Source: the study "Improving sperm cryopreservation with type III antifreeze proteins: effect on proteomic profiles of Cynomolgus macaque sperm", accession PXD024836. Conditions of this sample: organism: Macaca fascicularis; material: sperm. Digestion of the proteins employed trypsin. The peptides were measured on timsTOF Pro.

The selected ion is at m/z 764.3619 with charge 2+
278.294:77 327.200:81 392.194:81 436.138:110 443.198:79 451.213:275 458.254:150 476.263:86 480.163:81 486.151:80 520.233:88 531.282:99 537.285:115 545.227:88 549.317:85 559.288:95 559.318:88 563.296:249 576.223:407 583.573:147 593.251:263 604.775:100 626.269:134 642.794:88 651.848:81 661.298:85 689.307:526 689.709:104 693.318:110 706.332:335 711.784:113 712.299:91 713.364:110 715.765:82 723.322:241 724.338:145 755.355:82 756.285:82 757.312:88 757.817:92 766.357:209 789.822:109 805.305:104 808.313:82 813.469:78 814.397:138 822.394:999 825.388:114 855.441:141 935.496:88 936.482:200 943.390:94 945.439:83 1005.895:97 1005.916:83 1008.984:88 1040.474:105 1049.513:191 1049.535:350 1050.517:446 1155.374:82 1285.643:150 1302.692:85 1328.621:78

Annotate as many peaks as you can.
y4 = 476.263 | y5 = 563.296 | y6 = 723.322 | y7 = 822.394 | y8 = 935.496 | y9 = 1049.535 | b5 = 593.251 | b6 = 706.332 | y4-H2O = 458.254 | b5-NH3 = 576.223 | b6-NH3 = 689.307 | precursor-H2O++ = 755.355 | internal NIV = 327.200

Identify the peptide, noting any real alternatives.
LSDYNIVC(+57.02)SSEIK (confidence 0.99)

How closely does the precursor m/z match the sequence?
Theoretical m/z 764.3716; mass error -12.7 ppm.